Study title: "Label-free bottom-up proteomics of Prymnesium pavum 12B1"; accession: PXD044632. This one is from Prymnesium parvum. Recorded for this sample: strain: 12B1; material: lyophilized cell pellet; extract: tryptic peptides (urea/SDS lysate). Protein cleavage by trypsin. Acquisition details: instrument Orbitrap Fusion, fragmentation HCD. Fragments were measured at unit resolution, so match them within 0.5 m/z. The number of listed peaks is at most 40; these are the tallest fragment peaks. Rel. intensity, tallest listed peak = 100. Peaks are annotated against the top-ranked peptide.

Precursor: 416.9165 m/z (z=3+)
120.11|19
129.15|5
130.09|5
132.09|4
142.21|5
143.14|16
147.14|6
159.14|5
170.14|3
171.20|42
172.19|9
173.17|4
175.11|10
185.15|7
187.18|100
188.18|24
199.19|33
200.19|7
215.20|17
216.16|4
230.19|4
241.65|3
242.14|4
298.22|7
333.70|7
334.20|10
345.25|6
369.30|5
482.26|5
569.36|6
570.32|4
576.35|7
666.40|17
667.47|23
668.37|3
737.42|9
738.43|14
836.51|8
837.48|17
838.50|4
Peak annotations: y1 = 175.11 | a2 = 187.18 | b2 = 215.20 | y4 2+ = 241.65 | y6 2+ = 333.70 | y3 = 345.25 | y7 2+ = 369.30 | y4 = 482.26 | y5 = 569.36 | y6 = 666.40 | y7 = 737.42 | y8 = 836.51
Candidate: TIVVVAPSHGIR
Estimated probability: 99%
Other contenders: -
Mods: none | Calculated mass: 1247.7350 Da | Precursor error: -5.9 ppm | Cleavages seen: 8 of 11 | Organism: Prymnesium parvum | Neutral mass: 1247.728 Da